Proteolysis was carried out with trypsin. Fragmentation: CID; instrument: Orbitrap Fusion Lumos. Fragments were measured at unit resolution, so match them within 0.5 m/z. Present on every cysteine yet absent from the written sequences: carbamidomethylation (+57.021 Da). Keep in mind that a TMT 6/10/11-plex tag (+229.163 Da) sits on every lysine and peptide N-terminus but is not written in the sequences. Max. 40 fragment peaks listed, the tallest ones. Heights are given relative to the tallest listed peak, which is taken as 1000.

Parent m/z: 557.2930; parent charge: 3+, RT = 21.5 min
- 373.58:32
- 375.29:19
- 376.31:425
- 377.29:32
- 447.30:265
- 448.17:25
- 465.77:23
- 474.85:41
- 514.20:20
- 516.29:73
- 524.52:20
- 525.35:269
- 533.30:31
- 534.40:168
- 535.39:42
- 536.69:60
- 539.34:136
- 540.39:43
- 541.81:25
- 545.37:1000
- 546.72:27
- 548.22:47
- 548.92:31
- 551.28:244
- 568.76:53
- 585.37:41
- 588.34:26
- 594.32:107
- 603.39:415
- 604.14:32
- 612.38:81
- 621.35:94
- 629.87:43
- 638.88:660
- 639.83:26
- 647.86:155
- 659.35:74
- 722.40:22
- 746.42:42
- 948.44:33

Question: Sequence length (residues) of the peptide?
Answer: It contains 13 residues.

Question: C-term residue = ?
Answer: K = lysine.

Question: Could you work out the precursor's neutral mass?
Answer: 1668.857 Da, where the mass equals 3 times (m/z − 1.00728).

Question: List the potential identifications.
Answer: EASAASSDTSSAK, probability 99%

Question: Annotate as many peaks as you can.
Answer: 376.31 = y1 | 447.30 = y2 | 534.40 = y3 | 621.35 = y4 | 722.40 = y5 | 541.81 = y9++ | 588.34 = b4 | 659.35 = b5 | 746.42 = b6 | 948.44 = b8 | 474.85 = b8++ | 525.35 = b9++ | 612.38 = b11++ | 465.77 = b8-H2O++ | 638.88 = b12-H2O++ | 603.39 = b11-H2O++ or y4-H2O | 551.28 = precursor-H2O+++ | 377.29 = y1 isotope | 448.17 = y2 isotope | 535.39 = y3 isotope

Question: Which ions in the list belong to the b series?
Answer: b4, b5, b6, b8, b9 and b11.

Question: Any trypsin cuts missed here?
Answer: No, none.